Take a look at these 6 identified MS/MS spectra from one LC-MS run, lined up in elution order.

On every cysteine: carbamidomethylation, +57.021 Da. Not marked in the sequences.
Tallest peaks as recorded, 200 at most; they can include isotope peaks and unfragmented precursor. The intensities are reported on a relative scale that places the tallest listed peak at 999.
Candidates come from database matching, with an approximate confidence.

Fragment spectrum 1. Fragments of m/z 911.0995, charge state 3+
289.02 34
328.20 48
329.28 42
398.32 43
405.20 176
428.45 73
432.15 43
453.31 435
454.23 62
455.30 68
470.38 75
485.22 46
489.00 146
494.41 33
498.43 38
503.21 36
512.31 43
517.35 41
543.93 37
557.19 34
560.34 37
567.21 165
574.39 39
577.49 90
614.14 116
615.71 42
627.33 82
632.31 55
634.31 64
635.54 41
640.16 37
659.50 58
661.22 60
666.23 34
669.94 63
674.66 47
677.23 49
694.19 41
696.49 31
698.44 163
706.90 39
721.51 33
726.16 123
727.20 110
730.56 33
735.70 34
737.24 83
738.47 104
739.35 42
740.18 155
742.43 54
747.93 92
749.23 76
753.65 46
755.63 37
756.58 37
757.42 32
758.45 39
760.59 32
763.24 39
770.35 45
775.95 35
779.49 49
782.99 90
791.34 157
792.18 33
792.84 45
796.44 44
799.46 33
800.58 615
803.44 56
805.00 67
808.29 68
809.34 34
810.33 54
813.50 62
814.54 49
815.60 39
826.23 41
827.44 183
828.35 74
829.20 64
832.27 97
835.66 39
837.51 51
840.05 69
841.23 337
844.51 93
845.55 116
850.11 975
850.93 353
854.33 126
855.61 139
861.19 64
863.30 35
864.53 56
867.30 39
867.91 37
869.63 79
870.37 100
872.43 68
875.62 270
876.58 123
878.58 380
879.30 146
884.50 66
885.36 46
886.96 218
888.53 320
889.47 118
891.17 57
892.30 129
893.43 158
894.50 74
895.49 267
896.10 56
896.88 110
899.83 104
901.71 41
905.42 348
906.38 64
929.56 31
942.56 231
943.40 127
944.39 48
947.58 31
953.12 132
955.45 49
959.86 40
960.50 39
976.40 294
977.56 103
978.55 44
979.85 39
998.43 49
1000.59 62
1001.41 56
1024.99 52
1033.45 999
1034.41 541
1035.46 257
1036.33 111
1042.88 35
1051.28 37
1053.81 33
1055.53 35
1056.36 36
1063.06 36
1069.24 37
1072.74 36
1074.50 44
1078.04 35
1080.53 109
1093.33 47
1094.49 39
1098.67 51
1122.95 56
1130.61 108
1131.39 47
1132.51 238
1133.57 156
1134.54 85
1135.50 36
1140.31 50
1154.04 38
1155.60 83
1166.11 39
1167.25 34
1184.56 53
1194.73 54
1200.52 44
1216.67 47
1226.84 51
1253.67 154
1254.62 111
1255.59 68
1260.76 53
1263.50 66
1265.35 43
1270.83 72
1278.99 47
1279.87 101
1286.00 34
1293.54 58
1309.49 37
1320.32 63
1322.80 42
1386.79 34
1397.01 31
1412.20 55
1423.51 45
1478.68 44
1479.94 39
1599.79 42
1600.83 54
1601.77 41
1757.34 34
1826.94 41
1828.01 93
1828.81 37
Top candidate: NVGKLDAEDPDVGTGMVGAPACGDVMR (very high, 99%)
Modifications: only the fixed ones
Matched intensity: 41%
Bond coverage: 14 of 26
Precursor neutral mass: 2730.277 Da
Stretches of unproven order: N1-L5, P10-V12, G13-G15, C22-D24, V25-R27
What each peak is:
ion	m/z
y3	405.20
y8^2	453.31
y9^2	489.00
b5	512.31
b6	627.33
b7	698.44
y6	737.24
y15^2	740.18
y7-NH3 or b16-H2O^2	791.34
b16^2	800.58
y7	808.29
y7 13C	809.34
b8	827.44
b8 13C	828.35
b17^2	850.11
b18^2	878.58
y18^2	895.49
y8	905.42
y8 13C	906.38
b9	942.56
b9 13C	943.40
y19^2	953.12
y9	976.40
y9 13C	977.56
y10	1033.45
y10 13C	1034.41
y11	1132.51
y11 13C	1133.57
b12	1253.67
b12 13C	1254.62
y12	1263.50
y15	1478.68
b16	1599.79
b19	1826.94

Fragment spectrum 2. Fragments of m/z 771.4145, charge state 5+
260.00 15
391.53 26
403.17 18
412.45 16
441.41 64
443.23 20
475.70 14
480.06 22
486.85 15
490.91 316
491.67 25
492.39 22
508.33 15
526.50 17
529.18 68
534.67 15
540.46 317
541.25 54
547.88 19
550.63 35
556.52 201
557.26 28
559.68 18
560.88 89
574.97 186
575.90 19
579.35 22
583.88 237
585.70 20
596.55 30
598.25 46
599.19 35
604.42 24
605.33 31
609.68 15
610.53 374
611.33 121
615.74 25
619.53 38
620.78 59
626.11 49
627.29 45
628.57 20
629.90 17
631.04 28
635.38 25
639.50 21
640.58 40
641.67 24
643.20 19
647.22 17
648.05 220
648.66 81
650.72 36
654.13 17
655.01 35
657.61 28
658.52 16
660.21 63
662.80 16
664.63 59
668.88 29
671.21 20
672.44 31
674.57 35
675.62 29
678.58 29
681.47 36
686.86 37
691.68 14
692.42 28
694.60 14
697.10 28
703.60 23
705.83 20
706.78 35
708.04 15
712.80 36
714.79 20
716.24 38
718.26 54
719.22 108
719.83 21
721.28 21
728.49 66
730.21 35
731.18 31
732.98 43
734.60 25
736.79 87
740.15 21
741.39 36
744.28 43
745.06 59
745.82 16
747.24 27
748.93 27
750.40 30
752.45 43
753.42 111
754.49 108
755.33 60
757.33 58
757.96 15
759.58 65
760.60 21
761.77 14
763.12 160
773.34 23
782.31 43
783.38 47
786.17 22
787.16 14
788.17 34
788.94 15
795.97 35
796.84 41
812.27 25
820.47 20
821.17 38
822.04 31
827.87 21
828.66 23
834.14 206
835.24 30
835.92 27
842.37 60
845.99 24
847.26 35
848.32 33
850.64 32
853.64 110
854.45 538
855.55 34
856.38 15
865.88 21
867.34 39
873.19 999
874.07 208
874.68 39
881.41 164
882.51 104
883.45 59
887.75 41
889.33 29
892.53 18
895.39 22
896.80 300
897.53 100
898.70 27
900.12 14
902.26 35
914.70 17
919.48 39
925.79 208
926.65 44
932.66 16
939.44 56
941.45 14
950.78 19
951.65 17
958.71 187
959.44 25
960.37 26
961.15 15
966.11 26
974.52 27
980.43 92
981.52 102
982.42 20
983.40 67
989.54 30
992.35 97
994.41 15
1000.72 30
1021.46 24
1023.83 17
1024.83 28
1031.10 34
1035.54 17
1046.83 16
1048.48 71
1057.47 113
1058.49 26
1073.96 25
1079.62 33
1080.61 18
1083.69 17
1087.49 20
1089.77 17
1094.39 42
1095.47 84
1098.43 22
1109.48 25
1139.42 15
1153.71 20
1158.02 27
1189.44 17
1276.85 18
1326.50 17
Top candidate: HIDPDGFVVVSAGPTVEQKPLPPPTAPAERPAVTPEH (high, 90%)
Modifications: none
Matched intensity: 35%
Bond coverage: 10 of 36
Precursor neutral mass: 3852.036 Da
Stretches of unproven order: H1-F7, P14-L21, P24-R30, P31-H37
What each peak is:
ion	m/z
b9^2	490.91
b10^2	540.46
b11^2	583.88
b12-H2O^2	610.53
b13^2	648.05
y14^2	736.79
y7	750.40
b7	782.31
y16^2	834.14
y25^3	873.19
b8	881.41
b8 13C	882.51
y26^3	896.80
y27^3	925.79
y28^3	958.71
b9	980.43
b10	1079.62
b10 13C	1080.61

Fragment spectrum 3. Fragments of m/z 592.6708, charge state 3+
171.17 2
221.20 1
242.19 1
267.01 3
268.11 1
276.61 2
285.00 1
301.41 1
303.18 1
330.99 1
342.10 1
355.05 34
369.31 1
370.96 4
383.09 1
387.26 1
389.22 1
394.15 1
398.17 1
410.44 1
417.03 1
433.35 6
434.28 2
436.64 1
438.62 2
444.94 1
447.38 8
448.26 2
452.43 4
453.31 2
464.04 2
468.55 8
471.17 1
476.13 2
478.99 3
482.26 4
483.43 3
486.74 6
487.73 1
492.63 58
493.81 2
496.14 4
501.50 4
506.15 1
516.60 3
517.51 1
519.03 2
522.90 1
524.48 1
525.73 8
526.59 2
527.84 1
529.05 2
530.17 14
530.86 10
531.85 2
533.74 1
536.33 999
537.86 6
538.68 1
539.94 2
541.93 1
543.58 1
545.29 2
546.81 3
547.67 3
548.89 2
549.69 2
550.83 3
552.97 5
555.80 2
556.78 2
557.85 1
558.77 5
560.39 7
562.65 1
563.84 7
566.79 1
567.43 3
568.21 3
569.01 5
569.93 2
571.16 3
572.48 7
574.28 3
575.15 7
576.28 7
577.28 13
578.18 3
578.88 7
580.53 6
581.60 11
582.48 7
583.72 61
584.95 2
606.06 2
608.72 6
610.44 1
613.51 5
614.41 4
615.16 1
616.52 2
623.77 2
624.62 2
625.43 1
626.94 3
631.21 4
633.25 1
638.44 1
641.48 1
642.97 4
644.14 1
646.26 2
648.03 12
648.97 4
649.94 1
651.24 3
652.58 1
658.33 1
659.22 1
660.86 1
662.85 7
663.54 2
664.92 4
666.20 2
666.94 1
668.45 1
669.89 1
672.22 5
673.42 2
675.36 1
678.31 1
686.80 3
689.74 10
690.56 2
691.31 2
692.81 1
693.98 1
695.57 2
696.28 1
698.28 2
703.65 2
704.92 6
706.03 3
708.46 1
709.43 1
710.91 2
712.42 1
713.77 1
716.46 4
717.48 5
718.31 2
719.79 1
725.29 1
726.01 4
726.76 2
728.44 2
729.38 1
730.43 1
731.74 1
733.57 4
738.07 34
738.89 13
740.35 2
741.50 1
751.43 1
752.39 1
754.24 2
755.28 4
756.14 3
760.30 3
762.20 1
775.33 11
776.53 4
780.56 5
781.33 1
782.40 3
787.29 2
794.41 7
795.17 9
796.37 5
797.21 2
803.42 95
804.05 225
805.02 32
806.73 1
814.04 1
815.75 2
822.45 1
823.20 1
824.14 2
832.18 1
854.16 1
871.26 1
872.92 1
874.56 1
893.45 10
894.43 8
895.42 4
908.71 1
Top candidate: GIPTLMLFKGGNVEATK (high, 90%)
Modifications: none
Matched intensity: 52%
Bond coverage: 1 of 16
Precursor neutral mass: 1774.991 Da
Stretches of unproven order: G1-I2, P3-K17
What each peak is:
ion	m/z
y15^3	536.33
y15^2	803.42

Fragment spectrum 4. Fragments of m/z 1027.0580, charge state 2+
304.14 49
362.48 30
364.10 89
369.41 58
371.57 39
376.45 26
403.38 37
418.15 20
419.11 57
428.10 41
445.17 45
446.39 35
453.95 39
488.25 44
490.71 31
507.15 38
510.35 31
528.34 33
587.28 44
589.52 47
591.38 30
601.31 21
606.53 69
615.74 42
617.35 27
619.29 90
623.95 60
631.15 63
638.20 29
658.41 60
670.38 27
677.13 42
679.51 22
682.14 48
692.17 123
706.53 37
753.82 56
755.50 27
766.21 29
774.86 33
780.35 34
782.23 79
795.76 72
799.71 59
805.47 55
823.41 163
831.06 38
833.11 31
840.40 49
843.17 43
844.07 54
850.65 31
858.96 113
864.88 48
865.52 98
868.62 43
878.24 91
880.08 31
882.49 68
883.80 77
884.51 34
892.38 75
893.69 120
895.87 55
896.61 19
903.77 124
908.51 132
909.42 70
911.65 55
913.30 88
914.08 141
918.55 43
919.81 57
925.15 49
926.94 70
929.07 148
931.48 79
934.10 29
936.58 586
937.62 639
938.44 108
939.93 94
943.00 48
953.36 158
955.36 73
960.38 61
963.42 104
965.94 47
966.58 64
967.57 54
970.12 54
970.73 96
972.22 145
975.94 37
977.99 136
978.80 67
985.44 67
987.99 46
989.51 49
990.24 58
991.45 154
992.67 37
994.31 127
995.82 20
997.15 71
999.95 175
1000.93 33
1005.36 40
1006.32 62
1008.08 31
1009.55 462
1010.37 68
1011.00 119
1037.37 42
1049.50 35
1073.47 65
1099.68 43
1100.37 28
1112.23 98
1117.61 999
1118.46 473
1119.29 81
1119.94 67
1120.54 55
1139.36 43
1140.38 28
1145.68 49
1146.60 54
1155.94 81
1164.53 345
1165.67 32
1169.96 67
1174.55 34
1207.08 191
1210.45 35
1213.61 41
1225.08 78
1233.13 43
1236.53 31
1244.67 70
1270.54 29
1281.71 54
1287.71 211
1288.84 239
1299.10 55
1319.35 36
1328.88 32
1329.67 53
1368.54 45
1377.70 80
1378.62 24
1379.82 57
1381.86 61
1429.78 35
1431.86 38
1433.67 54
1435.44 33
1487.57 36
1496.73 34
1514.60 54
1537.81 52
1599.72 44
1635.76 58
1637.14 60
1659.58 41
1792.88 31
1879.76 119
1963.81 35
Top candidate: FITEKFGIPQISTGDMLR (very high, 99%)
Modifications: none
Matched intensity: 22%
Bond coverage: 6 of 17
Precursor neutral mass: 2052.101 Da
Stretches of unproven order: F1-I2, T3-K5, P9-L17
What each peak is:
ion	m/z
b5-H2O	601.31
b5	619.29
b7-H2O	805.47
b7	823.41
a8	908.51
b8-H2O	918.55
b8	936.58
b17^2	939.93
y10-H2O	1099.68
y10	1117.61
y10 13C	1118.46
y11-NH3	1213.61
y12	1287.71
y16	1792.88

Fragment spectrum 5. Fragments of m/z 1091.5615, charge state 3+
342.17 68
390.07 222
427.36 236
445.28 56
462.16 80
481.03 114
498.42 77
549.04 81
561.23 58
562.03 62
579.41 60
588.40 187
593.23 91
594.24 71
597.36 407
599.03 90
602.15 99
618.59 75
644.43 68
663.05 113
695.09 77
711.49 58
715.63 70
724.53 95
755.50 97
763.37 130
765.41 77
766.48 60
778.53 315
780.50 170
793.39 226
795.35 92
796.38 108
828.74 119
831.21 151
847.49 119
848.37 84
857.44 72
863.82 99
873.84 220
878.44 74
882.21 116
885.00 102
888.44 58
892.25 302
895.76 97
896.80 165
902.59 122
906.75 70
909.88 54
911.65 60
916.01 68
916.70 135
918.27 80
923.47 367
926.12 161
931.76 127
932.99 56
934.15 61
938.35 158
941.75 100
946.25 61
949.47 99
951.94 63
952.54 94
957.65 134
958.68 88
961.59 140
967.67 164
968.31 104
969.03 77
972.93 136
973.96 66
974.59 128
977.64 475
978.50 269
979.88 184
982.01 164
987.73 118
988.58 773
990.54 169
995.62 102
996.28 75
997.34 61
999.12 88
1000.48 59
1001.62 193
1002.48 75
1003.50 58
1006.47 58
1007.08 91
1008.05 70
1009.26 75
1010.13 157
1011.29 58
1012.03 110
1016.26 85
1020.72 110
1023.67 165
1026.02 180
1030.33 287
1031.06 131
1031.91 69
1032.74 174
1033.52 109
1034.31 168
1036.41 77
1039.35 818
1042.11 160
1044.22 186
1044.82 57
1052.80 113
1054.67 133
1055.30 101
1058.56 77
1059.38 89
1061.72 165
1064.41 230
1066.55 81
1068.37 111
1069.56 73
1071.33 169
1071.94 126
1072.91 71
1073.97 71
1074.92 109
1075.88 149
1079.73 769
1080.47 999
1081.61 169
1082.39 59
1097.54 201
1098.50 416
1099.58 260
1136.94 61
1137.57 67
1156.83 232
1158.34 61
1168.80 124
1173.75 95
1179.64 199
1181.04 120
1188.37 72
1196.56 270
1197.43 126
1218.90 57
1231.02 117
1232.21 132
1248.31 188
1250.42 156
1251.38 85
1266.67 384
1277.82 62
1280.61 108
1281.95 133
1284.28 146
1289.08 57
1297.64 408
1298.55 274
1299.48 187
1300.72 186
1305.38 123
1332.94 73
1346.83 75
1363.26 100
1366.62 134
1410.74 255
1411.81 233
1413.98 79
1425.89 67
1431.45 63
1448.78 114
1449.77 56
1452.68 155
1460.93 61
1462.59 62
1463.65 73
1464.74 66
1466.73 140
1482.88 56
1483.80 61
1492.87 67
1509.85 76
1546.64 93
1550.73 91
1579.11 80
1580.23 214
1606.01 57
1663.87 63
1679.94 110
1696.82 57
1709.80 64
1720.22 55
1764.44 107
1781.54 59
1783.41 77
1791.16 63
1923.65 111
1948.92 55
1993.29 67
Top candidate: MKKTAEDYLGEPVTEAVITVPAYFNDSQR (high, 90%)
Modifications: none
Matched intensity: 23%
Bond coverage: 10 of 28
Precursor neutral mass: 3271.663 Da
Stretches of unproven order: M1-L9, P12-T14, E15-A16, A22-R29
What each peak is:
ion	m/z
y13^2	755.50
b8-H2O	949.47
b18^2	988.58
y8	1000.48
b19^2	1039.35
b20-H2O^2	1079.73
b9	1080.47
b9 13C	1081.61
y9	1097.54
b10	1137.57
y10	1196.56
y10 13C	1197.43
b11	1266.67
y11-NH3	1280.61
y11	1297.64
y11 13C	1298.55
y12	1410.74
y12 13C	1411.81
y13	1509.85
y15	1709.80

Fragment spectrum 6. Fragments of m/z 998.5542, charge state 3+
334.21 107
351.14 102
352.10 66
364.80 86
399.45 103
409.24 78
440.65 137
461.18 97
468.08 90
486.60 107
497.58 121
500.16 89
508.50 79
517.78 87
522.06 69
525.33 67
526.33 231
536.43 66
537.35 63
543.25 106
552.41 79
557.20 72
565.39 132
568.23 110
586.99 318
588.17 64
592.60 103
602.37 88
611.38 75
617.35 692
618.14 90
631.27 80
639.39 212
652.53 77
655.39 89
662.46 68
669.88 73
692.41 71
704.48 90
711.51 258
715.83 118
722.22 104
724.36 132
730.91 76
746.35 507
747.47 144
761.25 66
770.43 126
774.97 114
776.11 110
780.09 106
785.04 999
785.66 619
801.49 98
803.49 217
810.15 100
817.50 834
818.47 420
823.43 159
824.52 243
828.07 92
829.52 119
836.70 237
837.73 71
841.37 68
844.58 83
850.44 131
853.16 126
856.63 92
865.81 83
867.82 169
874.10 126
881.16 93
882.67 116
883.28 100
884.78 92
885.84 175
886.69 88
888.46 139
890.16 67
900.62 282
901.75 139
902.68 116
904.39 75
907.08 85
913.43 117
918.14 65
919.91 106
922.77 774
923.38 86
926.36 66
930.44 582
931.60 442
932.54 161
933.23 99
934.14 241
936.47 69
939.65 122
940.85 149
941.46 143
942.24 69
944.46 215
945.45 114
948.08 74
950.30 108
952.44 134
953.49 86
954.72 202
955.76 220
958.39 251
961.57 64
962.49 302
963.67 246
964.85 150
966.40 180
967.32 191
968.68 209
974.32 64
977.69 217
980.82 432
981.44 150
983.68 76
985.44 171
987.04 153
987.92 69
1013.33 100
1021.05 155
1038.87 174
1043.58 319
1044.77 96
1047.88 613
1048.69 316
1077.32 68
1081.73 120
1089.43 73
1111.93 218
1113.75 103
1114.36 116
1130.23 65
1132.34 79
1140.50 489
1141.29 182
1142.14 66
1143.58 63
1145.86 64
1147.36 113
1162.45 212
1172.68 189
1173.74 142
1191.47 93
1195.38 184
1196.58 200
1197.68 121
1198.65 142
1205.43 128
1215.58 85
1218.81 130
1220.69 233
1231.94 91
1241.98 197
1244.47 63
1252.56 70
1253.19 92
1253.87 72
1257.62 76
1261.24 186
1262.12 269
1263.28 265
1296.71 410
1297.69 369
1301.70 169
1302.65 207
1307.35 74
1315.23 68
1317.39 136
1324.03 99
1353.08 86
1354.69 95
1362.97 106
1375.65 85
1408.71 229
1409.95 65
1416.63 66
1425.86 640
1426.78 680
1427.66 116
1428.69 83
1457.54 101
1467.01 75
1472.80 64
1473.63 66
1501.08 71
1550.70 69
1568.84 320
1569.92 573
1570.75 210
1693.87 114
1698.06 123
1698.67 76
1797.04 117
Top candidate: IDMINQGKSPIVEPGLEELLAEGVKTGR (very high, 99%)
Modifications: none
Matched intensity: 34%
Bond coverage: 17 of 27
Precursor neutral mass: 2992.641 Da
Stretches of unproven order: I1-D2, M3-I4, N5-Q6, S9-P10, P14-L16, G23-V24, K25-R28
What each peak is:
ion	m/z
y8^2	409.24
y4	461.18
y11^2 or b5	586.99
y6	617.35
y7	746.35
y7 13C	747.47
y15^2	785.04
y8	817.50
y8 13C	818.47
y26^3	922.77
y9	930.44
y9 13C	931.60
y18^2	955.76
y10	1043.58
y10 13C	1044.77
y20^2	1047.88
y21^2	1111.93
y22^2	1140.50
y11	1172.68
y11 13C	1173.74
y24^2	1261.24
b12	1296.71
b12 13C	1297.69
y12	1301.70
b13-NH3	1408.71
b13	1425.86
b13 13C	1426.78
y15	1568.84
y17	1797.04

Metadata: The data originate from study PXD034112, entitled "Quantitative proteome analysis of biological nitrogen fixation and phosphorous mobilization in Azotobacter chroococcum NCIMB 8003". Sample conditions: organism: Azotobacter chroococcum; strain: NCIMB 8003; material: cells. The proteins were cleaved with trypsin. Mass spectrometer: Orbitrap Fusion. Fragmentation method: CID. MS2 resolution: low (0.5 m/z tolerance).